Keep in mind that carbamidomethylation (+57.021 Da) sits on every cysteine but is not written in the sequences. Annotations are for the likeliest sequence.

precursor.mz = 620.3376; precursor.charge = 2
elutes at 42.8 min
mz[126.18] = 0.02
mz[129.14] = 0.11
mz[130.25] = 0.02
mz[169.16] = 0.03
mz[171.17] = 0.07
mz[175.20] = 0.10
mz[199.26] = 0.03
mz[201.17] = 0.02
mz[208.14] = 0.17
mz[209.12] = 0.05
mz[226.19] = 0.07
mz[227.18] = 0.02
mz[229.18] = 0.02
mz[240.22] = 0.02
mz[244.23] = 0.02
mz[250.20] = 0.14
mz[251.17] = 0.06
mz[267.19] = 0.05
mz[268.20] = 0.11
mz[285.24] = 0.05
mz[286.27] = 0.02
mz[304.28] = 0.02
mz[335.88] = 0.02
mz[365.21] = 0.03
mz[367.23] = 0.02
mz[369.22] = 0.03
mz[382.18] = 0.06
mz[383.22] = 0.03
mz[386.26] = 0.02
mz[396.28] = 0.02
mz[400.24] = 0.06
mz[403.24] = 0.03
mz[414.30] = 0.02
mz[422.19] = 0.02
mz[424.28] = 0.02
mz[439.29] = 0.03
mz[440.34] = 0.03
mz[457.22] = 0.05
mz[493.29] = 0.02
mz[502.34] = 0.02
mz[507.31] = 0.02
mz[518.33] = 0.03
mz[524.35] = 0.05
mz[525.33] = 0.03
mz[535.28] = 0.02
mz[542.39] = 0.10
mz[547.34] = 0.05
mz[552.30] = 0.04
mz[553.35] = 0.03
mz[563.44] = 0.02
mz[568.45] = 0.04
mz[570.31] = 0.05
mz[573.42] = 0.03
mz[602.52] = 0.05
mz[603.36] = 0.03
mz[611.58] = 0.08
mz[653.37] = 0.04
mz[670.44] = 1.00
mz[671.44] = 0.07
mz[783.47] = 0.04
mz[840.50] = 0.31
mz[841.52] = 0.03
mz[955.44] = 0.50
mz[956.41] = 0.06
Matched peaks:
175.20,y1 +R
304.28,y2 +E
403.24,y3 +V
502.34,y4 +V
573.42,y5 +A
670.44,y6 +P
783.47,y7 +I
840.50,y8 +G
955.44,y9 +D
542.39,y10++ +K
285.24,b2 +[Acetyl]-NK
400.24,b3 +D
457.22,b4 +G
570.31,b5 +I
386.26,y3-NH3
653.37,y6-NH3
267.19,b2-H2O
268.20,b2-NH3
382.18,b3-H2O
439.29,b4-H2O
440.34,b4-NH3
552.30,b5-H2O
129.14,a1
611.58,p-H2O++
671.44,y6 M+1
841.52,y8 M+1
956.41,y9 M+1
Top hit: [Acetyl]-NKDGIPAVVER
Confidence: highly likely
PTMs: acetylation on the N-terminus; Theoretical neutral mass: 1238.6619 Da; Precursor error: -1.0 ppm; Matched intensity: 69%; Bond coverage: 10 of 10; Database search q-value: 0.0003; Order not shown by the fragments: none

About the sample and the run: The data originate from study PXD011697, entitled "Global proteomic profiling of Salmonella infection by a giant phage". Source organism: Salmonella phage SPN3US. Experimental condition: material: cells; medium: M9CA medium with glucose. Proteins were cut into peptides with trypsin. Instrument: Orbitrap Fusion Lumos. Low-resolution MS/MS; allow 0.5 m/z on fragment masses.